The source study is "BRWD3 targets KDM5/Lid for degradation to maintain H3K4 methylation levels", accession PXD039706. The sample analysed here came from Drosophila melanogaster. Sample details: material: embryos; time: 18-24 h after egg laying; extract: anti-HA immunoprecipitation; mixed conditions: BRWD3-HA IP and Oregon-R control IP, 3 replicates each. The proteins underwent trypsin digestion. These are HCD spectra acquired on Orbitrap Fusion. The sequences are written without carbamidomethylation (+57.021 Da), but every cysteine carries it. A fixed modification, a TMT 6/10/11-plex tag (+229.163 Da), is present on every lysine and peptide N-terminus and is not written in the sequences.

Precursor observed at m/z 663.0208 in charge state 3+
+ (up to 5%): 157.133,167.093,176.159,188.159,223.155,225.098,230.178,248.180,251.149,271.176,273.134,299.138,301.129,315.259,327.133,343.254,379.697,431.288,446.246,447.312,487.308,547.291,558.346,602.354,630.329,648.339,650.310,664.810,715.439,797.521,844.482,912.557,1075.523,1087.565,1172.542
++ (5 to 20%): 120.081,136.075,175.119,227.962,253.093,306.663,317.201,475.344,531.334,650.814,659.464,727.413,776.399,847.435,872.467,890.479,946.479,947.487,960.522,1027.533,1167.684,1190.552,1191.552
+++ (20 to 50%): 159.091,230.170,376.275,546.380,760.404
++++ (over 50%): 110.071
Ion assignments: {"Imm-H": 110.071, "Imm-Y": 136.075, "y1": 175.119, "cleaved tag": 230.170, "y2-NH3": 271.176, "b2": 446.246, "b3": 547.291, "b4-H2O": 630.329, "b4": 648.339, "y5": 727.413, "b5": 776.399, "b6": 847.435, "y6": 890.479, "b7": 960.522, "y7": 1027.533}
Ranked matches:
- TDTTQALHYYYLLR | near certain, 99%
Modified residues: only the fixed ones; Error: -0.4 ppm; Backbone bonds with an ion: 9 of 13; Residues whose order the peaks leave open: T1-D2, Y10-L13